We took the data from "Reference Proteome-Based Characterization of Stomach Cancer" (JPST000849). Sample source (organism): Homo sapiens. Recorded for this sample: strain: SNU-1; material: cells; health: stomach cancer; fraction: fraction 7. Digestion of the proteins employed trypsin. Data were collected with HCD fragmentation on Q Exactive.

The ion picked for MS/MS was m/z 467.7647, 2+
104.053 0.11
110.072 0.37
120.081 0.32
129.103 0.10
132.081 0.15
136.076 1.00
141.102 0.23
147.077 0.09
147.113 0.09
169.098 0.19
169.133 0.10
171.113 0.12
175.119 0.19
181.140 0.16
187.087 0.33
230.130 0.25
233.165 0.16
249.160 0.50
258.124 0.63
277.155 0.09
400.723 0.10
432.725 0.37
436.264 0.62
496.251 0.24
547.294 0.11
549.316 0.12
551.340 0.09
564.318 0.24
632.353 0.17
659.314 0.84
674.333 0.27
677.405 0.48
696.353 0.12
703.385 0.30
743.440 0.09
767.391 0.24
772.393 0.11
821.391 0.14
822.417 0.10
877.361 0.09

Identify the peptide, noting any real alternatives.
AWLQPTGR(+6.02) - secure

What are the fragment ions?
181.140  y1
230.130  a2
258.124  b2
436.264  y4
547.294  y5-NH3
564.318  y5
677.405  y6

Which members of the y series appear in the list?
y1, y4, y5 and y6.